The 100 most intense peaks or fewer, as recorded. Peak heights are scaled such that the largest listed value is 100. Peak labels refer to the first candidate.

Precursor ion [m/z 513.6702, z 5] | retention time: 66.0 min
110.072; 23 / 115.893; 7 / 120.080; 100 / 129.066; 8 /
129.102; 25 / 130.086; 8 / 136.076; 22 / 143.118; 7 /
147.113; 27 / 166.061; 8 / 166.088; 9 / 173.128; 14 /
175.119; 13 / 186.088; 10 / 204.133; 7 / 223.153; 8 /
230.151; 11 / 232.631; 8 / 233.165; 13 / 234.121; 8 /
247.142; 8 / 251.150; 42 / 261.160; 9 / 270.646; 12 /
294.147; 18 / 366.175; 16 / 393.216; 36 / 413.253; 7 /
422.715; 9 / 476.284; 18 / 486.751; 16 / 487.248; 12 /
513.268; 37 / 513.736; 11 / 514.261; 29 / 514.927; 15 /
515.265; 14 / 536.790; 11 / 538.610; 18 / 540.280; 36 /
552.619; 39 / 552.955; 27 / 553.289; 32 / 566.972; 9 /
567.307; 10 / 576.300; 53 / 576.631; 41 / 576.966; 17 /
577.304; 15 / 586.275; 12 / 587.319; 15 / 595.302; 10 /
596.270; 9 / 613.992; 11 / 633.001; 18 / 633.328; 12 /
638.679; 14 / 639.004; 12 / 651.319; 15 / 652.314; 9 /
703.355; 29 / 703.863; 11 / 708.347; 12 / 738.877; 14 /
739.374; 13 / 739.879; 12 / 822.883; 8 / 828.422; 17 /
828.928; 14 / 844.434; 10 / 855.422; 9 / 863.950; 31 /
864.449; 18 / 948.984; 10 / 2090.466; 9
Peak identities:
mz,ion
147.113,y1 +K
294.147,y2 +M[Oxidation]
393.216,y3 +V
540.280,y4 +F
270.646,y4(2+)
251.150,b2 +LH
366.175,b3 +D
844.434,b7
422.715,b7(2+)
486.751,b8(2+) +Q
828.422,b14(2+)
552.619,b14(3+)
863.950,b15(2+) +A
576.300,b15(3+)
613.992,b16(3+) +L
948.984,b17(2+) +G
633.001,b17(3+)
129.102,y1-18
130.086,y1-17
230.151,y2-64
476.284,y4-64
651.319,y5-17
708.347,y6-17
703.355,y12-17(2+)
738.877,y13-17(2+)
855.422,b15-17(2+)
223.153,a2
186.088,int GQ
247.142,int FV
514.261,int ERVE
110.072,imm H
120.080,imm F
487.248,b8(2+) isotope
515.265,int ERVE isotope
552.955,b14(3+) isotope
553.289,b14(3+) 2nd isotope
576.631,b15(3+) isotope
576.966,b15(3+) 2nd isotope
577.304,b15(3+) 3rd isotope
703.863,y12-17(2+) isotope
739.374,y13-17(2+) isotope
739.879,y13-17(2+) 2nd isotope
828.928,b14(2+) isotope
864.449,b15(2+) isotope
Best hit: LHDVELHQVAERVEALGQFVM[Oxidation]K
Chance of being right: 0.99
Modified residues: oxidation on M21
Calculated monoisotopic mass: 2563.3217 Da
Intensity explained: 72%
Backbone bonds with an ion: 12 of 21
Neutral mass: 2563.315 Da
Residues the ladder does not order: L1-H2, V4-H7, V9-E14

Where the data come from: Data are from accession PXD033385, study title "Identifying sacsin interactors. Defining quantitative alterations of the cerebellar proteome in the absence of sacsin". Organisms in this study: Homo sapiens and Mus musculus. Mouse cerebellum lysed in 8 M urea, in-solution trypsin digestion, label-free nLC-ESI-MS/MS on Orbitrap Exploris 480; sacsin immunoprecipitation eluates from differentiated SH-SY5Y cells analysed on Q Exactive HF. Proteins were subjected to digestion with trypsin. Precursors were fragmented using HCD.